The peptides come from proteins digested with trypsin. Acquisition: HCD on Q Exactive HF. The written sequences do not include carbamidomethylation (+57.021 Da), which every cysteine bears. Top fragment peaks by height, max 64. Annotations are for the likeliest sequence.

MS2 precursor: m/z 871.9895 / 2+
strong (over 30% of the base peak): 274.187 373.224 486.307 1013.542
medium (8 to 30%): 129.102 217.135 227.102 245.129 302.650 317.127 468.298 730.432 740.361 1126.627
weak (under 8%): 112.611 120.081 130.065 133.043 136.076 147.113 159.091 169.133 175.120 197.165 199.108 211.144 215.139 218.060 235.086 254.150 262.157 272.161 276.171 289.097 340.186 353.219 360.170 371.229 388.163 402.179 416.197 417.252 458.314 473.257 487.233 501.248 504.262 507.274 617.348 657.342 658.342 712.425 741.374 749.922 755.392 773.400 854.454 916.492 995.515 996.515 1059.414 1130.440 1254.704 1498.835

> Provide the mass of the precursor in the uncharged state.
Taking the proton mass 1.00728 off the m/z and then multiplying by 2 gives 1741.964 Da.

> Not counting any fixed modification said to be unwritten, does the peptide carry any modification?
No, none to report.

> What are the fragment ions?
ion	m/z
y9	1013.542
int(PFK)	373.224
int(PFKL)	486.307
y2	274.187
b2	245.129
b6	730.432
a2	217.135
y10	1126.627
b6-H2O	712.425
y13	1498.835
y8	916.492
b5	617.348
y1	175.120
immonium F	120.081
y9++	507.274
y11	1254.704
y13++	749.922
int(FK)	276.171
immonium Y	136.076
int(MPFK)	504.262
y9-NH3	996.515
y9-H2O	995.515
int(LP)	211.144

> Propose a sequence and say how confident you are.
1) IMPFKLPPLGPYDVR (prob. 0.99)

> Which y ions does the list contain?
y1, y2, y8, y9, y10, y11 and y13.

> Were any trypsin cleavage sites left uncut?
missed=1; after K5.

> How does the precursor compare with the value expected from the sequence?
Calculated m/z 871.9867 implies an error of +3.2 ppm.